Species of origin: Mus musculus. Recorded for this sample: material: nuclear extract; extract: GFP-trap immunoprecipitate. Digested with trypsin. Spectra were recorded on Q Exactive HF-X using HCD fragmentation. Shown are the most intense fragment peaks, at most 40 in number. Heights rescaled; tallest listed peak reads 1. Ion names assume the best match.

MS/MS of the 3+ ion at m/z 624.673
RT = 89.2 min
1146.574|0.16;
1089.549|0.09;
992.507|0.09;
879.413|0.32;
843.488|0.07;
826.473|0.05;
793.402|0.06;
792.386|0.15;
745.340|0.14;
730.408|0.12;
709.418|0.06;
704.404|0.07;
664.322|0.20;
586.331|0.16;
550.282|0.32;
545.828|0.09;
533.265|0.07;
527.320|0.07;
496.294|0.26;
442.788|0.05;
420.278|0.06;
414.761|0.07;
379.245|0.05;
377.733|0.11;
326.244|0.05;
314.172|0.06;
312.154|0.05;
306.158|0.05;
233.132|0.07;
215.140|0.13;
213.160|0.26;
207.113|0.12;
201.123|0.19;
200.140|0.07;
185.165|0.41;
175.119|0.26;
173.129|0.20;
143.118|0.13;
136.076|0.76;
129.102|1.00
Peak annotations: 185.165 (a2), 550.282 (y4), 879.413 (y7), 175.119 (y1), 213.160 (b2), 664.322 (y5), 1146.574 (y10), 792.386 (y6), 1089.549 (y9), 992.507 (y8), 314.172 (int. LAE), 306.158 (y2), 326.244 (b3)
Candidate sequences: {"LVLAESLGPLSQNPFMR": "99%"}
Mods: none
Share of listed intensity explained: 36%
Bond coverage: 11 of 16
Neutral mass: 1870.997 Da
Order not shown by the fragments: L1-V2, A4-L7, P14-F15